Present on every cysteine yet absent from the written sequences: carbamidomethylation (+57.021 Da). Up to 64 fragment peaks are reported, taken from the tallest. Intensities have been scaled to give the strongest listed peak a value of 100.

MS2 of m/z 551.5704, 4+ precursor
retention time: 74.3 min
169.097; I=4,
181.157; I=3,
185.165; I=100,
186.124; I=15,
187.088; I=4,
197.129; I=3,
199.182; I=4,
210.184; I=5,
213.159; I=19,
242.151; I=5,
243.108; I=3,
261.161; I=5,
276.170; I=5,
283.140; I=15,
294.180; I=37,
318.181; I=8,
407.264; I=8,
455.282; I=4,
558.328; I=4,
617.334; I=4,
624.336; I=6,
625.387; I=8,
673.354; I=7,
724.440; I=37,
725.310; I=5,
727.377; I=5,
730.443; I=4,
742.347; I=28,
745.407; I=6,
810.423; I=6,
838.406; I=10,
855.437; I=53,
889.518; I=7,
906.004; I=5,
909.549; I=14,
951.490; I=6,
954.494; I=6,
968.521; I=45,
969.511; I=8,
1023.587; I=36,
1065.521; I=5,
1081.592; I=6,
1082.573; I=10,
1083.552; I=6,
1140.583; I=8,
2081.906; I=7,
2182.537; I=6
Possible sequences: {"VLQNLRDDLLNGKGFILFK": "90%"}
Elemental formula: C102H167N27O27
Precursor mass error: +0.0 ppm
Bond coverage: 7 of 18
Source protein: TauD/TfdA-like domain-containing protein (SMACR_02737, A0A8S9A6P8)
Location: 119-137
Taxon: Sordaria macrospora
Residues whose order the peaks leave open: V1-L2, Q3-R6, G12-I16, F18-K19
Ion assignments:
- 185.165: a2+
- 186.124: internal GK
- 213.159: b2+
- 242.151: internal LQ
- 243.108: internal QN
- 276.170: y2-H2O+
- 294.180: y2+
- 318.181: internal GFI
- 407.264: y3+
- 455.282: y8++
- 625.387: y11++
- 724.440: b6+
- 909.549: y8+
- 954.494: b8+
- 1023.587: y9+

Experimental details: organism=Sordaria macrospora. Conditions of this sample: strain: R19027 (wild type); genotype: wild type; genome: PRJNA391581; material: mycelium; time: 7 days; medium: BMM liquid medium; method: trypsin digestion, pH 8. The digesting enzyme was trypsin.